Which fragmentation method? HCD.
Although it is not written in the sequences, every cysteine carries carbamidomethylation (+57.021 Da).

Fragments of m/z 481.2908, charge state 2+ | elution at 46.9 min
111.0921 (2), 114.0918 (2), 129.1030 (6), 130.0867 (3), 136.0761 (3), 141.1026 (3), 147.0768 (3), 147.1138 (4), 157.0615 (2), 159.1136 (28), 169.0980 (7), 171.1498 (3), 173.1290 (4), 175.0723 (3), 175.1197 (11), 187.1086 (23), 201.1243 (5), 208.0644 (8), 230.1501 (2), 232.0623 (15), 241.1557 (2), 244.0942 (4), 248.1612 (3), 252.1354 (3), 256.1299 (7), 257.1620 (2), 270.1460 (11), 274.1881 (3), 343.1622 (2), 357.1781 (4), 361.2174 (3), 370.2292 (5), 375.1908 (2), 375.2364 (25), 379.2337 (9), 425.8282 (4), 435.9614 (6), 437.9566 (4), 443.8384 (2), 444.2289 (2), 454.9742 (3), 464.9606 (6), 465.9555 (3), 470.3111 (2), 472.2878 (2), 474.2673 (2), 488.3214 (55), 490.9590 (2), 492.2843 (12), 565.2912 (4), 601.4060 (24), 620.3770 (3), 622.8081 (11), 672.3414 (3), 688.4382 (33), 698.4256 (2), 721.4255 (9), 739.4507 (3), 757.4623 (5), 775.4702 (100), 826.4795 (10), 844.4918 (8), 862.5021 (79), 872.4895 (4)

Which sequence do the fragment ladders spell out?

The neutral mass calculated from the precursor m/z 481.2908 and charge 2+ is 960.567 Da.

Start at 19.018 (water plus a proton) and follow the y series from the C-terminus:
y1 175.1197: +156.1019 = R
y2 274.1881: +99.0684 = V
y3 375.2364: +101.0483 = T
y4 488.3214: +113.0850 = L/I
y5 601.4060: +113.0846 = L/I
y6 688.4382: +87.0322 = S
y7 775.4702: +87.0320 = S
y8 862.5021: +87.0319 = S
Subtracting the last y ion from MH+: 99.07 = V

The match is VSSSLLTVR (calculated mass 960.560 Da). The steps do not tell L from I, so the letters chosen there are not shown by the ladders.

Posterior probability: 0.99
Peaks accounted for: SS-CO internal = 147.08; SS-H2O internal = 157.06; a2 = 159.11; b2-H2O = 169.10; SL-CO internal = 173.13; SS internal = 175.07; y1 = 175.12; b2 = 187.11; SL internal = 201.12; b3-H2O = 256.13; y2-NH3 = 257.16; y2 = 274.19; b4-H2O = 343.16; SSSL internal = 375.19; y3 = 375.24; y7-H2O 2+ = 379.23; y4-H2O = 470.31; parent-H2O 2+ = 472.29; y4 = 488.32; y5 = 601.41; y6 = 688.44; y7-H2O = 757.46; y7 = 775.47; y8-H2O = 844.49; y8 = 862.50